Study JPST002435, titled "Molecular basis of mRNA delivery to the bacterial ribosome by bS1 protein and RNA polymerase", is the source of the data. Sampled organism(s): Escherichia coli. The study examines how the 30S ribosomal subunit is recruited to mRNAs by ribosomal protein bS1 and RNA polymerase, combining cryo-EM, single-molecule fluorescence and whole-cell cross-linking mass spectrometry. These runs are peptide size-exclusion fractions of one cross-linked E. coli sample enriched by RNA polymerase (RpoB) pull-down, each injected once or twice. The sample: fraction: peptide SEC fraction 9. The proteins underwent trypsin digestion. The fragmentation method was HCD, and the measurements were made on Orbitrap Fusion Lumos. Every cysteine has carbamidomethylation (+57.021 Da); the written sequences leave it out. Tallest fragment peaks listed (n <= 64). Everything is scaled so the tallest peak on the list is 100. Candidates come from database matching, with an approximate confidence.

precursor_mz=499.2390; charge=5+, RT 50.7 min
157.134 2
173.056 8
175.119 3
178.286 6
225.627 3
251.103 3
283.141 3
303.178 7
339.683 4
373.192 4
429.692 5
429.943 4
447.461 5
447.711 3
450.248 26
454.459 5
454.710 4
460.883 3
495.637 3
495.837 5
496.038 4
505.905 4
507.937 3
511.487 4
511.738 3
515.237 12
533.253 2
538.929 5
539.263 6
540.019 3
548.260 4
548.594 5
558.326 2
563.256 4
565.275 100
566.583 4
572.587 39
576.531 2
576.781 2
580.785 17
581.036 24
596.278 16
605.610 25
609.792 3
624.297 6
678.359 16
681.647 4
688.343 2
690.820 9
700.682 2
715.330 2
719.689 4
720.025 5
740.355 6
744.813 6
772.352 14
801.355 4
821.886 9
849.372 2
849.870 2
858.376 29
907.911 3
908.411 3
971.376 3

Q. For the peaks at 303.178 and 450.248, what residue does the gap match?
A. Gap of 147.070 observed, consistent with residue mass 147.068 for phenylalanine (F).

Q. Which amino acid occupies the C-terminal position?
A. It is arginine (R).

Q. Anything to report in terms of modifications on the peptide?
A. The answer is no.

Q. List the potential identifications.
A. GDYGGYKDDSGVHHLNVLDFQR - 0.99

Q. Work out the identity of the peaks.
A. 175.119 (y1), 303.178 (y2), 450.248 (y3), 225.627 (y3^2), 565.275 (y4), 283.141 (y4^2), 678.359 (y5), 339.683 (y5^2), 507.937 (y13^3), 700.682 (y18^3), 719.689 (y19^3), 173.056 (b2), 971.376 (b9), 744.813 (b14^2), 801.355 (b15^2), 858.376 (b16^2), 572.587 (b16^3), 907.911 (b17^2), 605.610 (b17^3), 681.647 (b19^3), 849.372 (b16-H2O^2), 849.870 (b16-NH3^2), 495.637 (precursor-H2O^5), 495.837 (precursor-NH3^5), 496.038 (precursor-NH3^5 isotope), 720.025 (y19^3 isotope), 908.411 (b17^2 isotope)

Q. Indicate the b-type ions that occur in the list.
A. b2, b9, b14, b15, b16, b17 and b19.

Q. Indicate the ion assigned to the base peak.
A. The m/z 565.275 peak is y4, meaning the last 4 residues (DFQR), charge 1+.